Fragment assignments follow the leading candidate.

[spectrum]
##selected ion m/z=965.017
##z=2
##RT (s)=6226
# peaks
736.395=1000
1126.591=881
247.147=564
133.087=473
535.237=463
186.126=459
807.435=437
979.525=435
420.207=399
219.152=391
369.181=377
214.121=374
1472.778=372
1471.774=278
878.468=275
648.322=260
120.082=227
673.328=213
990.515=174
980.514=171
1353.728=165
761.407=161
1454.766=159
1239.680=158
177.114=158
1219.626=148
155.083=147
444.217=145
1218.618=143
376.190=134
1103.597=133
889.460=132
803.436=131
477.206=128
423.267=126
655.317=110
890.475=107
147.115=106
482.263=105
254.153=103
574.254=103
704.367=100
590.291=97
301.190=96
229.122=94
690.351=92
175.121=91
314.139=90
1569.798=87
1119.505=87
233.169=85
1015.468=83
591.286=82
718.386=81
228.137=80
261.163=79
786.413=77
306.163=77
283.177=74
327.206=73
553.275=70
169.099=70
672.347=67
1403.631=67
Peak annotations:
y1 +K: 147.115
y3 +YI: 423.267
y6 +PTD: 736.395
y7 +A: 807.435
y8 +A: 878.468
y9 +T: 979.525
y10 +F: 1126.591
y11 +I: 1239.680
y12 +N: 1353.728
y13 +T: 1454.766
y14 +D: 1569.798
b2 +VF: 247.147
b6: 690.351
b7 +I: 803.436
y6-H2O: 718.386
b6-H2O: 672.347
b6-NH3: 673.328
b7-NH3: 786.413
a2: 219.152
int(AP): 169.099
int(NI): 228.137
int(LD): 229.122
int(FL-CO): 233.169
int(FL): 261.163
int(PTD): 314.139
int(FLD): 376.190
int(LDTN): 444.217
int(PTDY): 477.206
int(PTDYI): 590.291
imm F: 120.082
Putative IDs:
1) VFLDTNIFTAAPTDYIK (prob. 99%)
Monoisotopic mass: 1927.9931 Da
Bond coverage: 12 of 16
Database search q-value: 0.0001

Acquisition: Proteolytic enzyme: trypsin. Acquisition details: instrument Orbitrap Fusion, fragmentation HCD.